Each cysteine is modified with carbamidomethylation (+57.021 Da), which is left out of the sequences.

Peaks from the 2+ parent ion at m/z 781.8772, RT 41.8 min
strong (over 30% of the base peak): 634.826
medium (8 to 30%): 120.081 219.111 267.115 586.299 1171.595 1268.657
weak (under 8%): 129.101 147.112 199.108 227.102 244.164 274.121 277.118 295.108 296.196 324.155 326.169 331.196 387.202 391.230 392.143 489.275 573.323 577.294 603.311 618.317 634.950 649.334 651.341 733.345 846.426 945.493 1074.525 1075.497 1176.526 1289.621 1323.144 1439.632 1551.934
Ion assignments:
mz,ion
489.275,y4
618.317,y5 +E
733.345,y6 +D
846.426,y7 +L
945.493,y8 +V
1074.525,y9 +E
1171.595,y10 +P
586.299,y10++
1268.657,y11 +P
634.826,y11++
295.108,b2 +YM
577.294,y10-H2O++
267.115,a2
199.108,int. PE-CO
227.102,int. PE
324.155,int. PPE
326.169,int. PEV
Candidate: YMPPEVLDESLNR (prob. 99%)
Modified residues: none | Precursor mass error: -3.1 ppm | Intensity explained: 67% | Bonds covered: 8 of 12

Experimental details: Sample details: run type: standard. MS2 fragmentation method: HCD. The peptides are synthetic standards.